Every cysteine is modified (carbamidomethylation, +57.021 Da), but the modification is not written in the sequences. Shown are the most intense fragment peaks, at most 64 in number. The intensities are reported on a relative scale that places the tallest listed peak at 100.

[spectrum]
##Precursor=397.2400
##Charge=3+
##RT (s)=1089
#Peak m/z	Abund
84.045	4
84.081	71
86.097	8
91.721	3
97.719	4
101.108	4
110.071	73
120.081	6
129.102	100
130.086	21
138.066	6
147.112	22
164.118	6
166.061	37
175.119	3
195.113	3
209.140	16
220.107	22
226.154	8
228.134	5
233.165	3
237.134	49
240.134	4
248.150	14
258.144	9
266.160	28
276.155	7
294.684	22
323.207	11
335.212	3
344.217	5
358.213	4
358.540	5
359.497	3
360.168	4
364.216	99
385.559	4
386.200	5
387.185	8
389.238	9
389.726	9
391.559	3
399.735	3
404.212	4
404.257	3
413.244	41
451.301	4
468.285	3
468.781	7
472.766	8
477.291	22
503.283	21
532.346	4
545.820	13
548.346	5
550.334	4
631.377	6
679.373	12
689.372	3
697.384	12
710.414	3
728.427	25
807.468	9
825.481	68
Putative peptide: VHKPPKVQEK
Certainty: secure, 99%
Modified residues: none
Elemental formula: C54H92N16O14
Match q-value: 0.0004
Taxon: Homo sapiens
Precursor neutral mass: 1188.698 Da
Stretches of unproven order: none
Annotated peaks: 147.112 y1, 276.155 y2, 404.212 y3, 503.283 y4, 631.377 y5, 728.427 y6, 825.481 y7, 413.244 y7(2+), 477.291 y8(2+), 545.820 y9(2+), 364.216 y9(3+), 237.134 b2, 344.217 b6(2+), 129.102 y1-H2O, 130.086 y1-NH3, 258.144 y2-H2O, 386.200 y3-H2O, 387.185 y3-NH3, 710.414 y6-H2O, 807.468 y7-H2O, 468.285 y8-H2O(2+), 468.781 y8-NH3(2+), 335.212 b6-H2O(2+), 209.140 a2, 391.559 prec-NH3(3+), 195.113 PP internal, 226.154 KP internal, 228.134 VQ internal, 266.160 HK internal, 323.207 KPP internal, 451.301 KPPK internal, 550.334 PPKVQ internal, 679.373 PPKVQE internal, 84.045 immonium E-H2O, 84.081 immonium K-NH3, 101.108 immonium K, 110.071 immonium H

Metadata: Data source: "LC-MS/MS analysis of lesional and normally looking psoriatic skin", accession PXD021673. organism=Homo sapiens. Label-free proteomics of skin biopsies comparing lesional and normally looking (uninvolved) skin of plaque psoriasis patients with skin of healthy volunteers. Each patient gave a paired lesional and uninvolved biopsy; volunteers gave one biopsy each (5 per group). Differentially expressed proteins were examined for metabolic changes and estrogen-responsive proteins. Conditions of this sample: material: healthy skin; clinical group: healthy volunteer. The peptides come from proteins digested with trypsin. Tandem mass spectra were obtained on Q Exactive by means of HCD fragmentation.